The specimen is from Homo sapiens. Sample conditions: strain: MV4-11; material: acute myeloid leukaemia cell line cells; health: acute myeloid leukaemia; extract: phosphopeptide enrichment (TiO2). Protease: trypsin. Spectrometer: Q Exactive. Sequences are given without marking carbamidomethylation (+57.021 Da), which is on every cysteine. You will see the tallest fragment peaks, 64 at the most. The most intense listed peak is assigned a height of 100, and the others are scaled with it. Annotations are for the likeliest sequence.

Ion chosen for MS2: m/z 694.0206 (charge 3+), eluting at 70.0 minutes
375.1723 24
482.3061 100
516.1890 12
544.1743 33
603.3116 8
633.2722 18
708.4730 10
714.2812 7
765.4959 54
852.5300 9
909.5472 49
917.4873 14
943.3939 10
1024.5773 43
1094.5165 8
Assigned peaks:
| m/z | ion |
|---|---|
| 482.3061 | y4 |
| 544.1743 | b5-H2O |
| 708.4730 | y6 |
| 714.2812 | b7-H2O |
| 765.4959 | y7 |
| 852.5300 | y8 |
| 909.5472 | y9 |
| 943.3939 | b9 |
| 1024.5773 | y10 |
Candidate sequences:
1. EPS[Phospho]PALGPNLDGSGLLPRPI 90%
Error: -0.1 ppm
Explained intensity: 79%
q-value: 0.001
Observed mass: 2079.040 Da